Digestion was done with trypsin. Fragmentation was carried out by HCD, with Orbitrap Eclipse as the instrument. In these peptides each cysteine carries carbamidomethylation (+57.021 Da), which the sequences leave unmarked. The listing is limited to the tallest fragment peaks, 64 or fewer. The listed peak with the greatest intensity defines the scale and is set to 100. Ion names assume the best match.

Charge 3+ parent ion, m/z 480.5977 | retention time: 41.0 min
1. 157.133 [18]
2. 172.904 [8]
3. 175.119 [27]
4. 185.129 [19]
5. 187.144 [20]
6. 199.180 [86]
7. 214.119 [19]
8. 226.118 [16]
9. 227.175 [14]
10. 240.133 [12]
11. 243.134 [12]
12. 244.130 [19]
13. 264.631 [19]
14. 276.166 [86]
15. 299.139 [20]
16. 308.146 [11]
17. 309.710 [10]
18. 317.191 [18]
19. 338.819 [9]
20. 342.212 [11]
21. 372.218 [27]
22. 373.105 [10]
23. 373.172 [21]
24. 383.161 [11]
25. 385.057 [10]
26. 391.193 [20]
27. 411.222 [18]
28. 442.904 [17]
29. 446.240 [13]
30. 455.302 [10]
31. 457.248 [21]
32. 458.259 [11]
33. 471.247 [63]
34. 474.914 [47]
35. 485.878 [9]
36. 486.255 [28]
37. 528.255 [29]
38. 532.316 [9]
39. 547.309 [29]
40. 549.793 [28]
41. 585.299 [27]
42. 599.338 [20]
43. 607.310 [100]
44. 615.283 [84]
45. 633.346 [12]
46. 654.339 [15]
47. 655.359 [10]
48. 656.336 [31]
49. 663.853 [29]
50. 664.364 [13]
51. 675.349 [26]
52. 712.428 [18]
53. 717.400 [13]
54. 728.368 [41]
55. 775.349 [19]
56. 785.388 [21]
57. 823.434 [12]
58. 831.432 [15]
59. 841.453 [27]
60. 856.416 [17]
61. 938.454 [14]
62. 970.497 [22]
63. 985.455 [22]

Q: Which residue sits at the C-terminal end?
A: Arginine, written R.

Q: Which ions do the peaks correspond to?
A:
y1 +R: 175.119
y2 +T: 276.166
y3 +D: 391.193
y4 +H: 528.255
y4(2+): 264.631
y5 +S: 615.283
y5(2+): 308.146
y6 +I: 728.368
y7 +I: 841.453
y8 +E: 970.497
y9(2+) +K: 549.793
y10(2+) +D: 607.310
y11(2+) +I: 663.853
y11(3+): 442.904
b2 +LI: 227.175
b5 +DKE: 599.338
b6 +I: 712.428
b11(2+): 633.346
y5-H2O(2+): 299.139
y7-H2O: 823.434
a2: 199.180
int. EI: 243.134
int. DK: 244.130
int. DKE: 373.172
int. IDKE: 486.255

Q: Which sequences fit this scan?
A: LIDKEIISHDTR (confident, 99%)